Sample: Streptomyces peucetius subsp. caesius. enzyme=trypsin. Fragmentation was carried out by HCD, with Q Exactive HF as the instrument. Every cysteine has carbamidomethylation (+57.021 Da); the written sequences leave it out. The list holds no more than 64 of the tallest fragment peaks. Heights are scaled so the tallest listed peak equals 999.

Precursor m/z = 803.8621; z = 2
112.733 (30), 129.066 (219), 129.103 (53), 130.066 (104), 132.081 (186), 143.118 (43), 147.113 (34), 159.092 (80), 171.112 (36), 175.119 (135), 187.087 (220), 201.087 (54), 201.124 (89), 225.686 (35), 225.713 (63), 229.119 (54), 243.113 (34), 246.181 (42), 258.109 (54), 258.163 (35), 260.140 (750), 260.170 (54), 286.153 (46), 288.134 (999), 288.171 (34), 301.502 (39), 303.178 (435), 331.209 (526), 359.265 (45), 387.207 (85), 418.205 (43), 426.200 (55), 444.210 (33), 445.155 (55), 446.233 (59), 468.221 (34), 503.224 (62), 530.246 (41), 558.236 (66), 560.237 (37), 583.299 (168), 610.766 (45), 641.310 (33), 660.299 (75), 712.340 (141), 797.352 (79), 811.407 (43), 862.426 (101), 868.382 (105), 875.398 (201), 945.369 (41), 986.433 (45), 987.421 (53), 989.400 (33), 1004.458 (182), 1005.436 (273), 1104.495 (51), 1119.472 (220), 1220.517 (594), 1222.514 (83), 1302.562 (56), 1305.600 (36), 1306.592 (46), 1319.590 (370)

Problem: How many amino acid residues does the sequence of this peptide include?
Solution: Length: 13 residues.

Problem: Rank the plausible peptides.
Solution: TWVTDEYEHDGVR
Match probability: 99%

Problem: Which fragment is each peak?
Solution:
159.092  immonium W
175.119  y_1
201.124  internal VT
258.163  internal WV-CO
260.140  a_2
286.153  internal WV
288.134  b_2
331.209  y_3
387.207  b_3
446.233  y_4
560.237  y_9++
583.299  y_5
610.766  y_10++
660.299  y_11++
712.340  y_6
875.398  y_7
986.433  y_8-H2O
987.421  y_8-NH3
1004.458  y_8
1119.472  y_9
1220.517  y_10
1302.562  y_11-NH3
1319.590  y_11

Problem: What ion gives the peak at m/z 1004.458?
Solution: Ion y_8 is the peak at m/z 1004.458: the last 8 residues (EYEHDGVR), charge 1+.

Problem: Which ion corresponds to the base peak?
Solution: What appears at m/z 288.134 is b_2, namely the first 2 residues (TW), charge 1+.

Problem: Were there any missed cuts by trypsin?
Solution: Count: 0.